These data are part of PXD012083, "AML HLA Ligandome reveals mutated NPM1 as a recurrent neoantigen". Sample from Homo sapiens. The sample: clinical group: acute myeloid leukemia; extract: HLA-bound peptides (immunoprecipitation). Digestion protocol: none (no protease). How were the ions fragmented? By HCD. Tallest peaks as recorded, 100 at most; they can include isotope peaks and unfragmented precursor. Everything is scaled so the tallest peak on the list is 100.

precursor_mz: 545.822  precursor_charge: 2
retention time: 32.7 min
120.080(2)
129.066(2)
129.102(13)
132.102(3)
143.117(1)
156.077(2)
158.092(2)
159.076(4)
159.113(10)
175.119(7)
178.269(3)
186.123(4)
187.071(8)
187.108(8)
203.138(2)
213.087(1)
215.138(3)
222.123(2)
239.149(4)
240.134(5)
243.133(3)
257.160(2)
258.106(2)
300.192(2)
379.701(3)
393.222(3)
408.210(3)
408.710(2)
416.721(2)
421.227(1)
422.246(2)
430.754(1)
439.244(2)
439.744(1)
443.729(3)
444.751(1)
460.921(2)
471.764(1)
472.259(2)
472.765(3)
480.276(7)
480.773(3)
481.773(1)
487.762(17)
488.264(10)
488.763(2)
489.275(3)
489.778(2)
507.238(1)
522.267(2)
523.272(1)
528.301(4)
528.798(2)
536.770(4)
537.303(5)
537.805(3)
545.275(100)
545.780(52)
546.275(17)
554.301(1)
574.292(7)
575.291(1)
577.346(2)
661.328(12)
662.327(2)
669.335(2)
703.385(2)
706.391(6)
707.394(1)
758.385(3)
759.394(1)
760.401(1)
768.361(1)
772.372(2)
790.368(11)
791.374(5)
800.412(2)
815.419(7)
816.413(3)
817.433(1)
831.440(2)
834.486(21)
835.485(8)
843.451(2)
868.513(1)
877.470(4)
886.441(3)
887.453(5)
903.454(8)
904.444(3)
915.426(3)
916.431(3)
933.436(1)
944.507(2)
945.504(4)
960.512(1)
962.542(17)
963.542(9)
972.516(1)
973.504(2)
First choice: KQKERFAAL
ID confidence: confident, 98%
Chemical formula: C49H83N15O13 | Theoretical neutral mass: 1089.6295 Da | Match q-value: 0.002 | Protein's organism: Homo sapiens | Neutral mass: 1089.629 Da
Peak identities: y7 at 834.486 | y8 at 962.542 | y8+i at 963.542 | y7+i at 835.485 | b8²⁺ at 480.276 | y6 at 706.391 | prec-NH3²⁺ at 537.303 | b2-NH3 at 240.134 | b2-H2O at 239.149 | y8-NH3 at 945.504 | y1 at 132.102 | y8-H2O²⁺ at 472.765 | prec-NH3²⁺+i at 537.805 | y2 at 203.138 | immonium F at 120.080 | y5 at 577.346 | b2 at 257.160 | b7²⁺ at 444.751 | y6+i at 707.394 | b8-NH3²⁺ at 471.764